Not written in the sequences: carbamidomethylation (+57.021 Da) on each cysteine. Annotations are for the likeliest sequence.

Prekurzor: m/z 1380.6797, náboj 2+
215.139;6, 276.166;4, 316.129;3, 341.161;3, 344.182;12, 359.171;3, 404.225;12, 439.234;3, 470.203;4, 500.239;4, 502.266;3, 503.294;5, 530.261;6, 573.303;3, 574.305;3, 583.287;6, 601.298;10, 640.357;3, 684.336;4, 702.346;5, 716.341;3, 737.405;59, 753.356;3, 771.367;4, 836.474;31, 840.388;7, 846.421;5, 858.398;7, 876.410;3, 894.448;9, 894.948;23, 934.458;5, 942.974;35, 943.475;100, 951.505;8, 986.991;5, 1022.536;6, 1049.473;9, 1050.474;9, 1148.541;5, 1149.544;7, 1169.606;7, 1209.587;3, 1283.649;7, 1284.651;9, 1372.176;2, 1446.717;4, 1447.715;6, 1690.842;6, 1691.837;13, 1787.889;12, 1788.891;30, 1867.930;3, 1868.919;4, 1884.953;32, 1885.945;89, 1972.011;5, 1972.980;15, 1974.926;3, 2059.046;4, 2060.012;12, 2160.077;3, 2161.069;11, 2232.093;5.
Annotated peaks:
* 276.166 = y2+ +TR
* 404.225 = y3+ +Q
* 503.294 = y4+ +V
* 640.357 = y5+ +H
* 737.405 = y6+ +P
* 836.474 = y7+ +V
* 951.505 = y8+ +D
* 1022.536 = y9+ +A
* 1169.606 = y10+ +F
* 1283.649 = y11+ +N
* 1446.717 = y12+ +Y
* 1690.842 = y14+ +PF
* 1787.889 = y15+ +P
* 894.448 = y15++
* 1884.953 = y16+ +P
* 942.974 = y16++
* 215.139 = b2+ +TL
* 344.182 = b3+ +E
* 530.261 = b4+ +W
* 601.298 = b5+ +A
* 702.346 = b6+ +T
* 876.410 = b8+ +SS
* 1867.930 = y16-NH3+
* 583.287 = b5-H2O+
* 684.336 = b6-H2O+
* 771.367 = b7-H2O+
* 858.398 = b8-H2O+
* 502.266 = a4+
* 573.303 = a5+
* 316.129 = int(EW)
* 341.161 = int(WAT-H2O)
* 359.171 = int(WAT)
* 439.234 = int(PPPF)
* 716.341 = int(PPPFYN)
* 1284.651 = y11+ 13C
* 1447.715 = y12+ 13C
* 1868.919 = y16-NH3+ 13C
Match: TLEWATSSPPPFYNFADVPHVQTR
Certainty: almost certain, 99%
Mods: none; Elemental formula: C128H182N32O37; Calculated mass: 2759.3344 Da; Precursor error: +3.8 ppm; Bonds covered: 19 of 23; Protein match: Cytochrome bo(3) ubiquinol oxidase subunit 1 (GPY51_11035, A0A6L9JJK5); Order not fixed by the main ion series: T1-L2, P11-F12, T23-R24

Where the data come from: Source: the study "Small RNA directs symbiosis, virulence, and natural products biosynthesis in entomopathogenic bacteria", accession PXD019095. The sample was obtained from Photorhabdus laumondii. For digestion, trypsin was used. Source instrument: Q Exactive.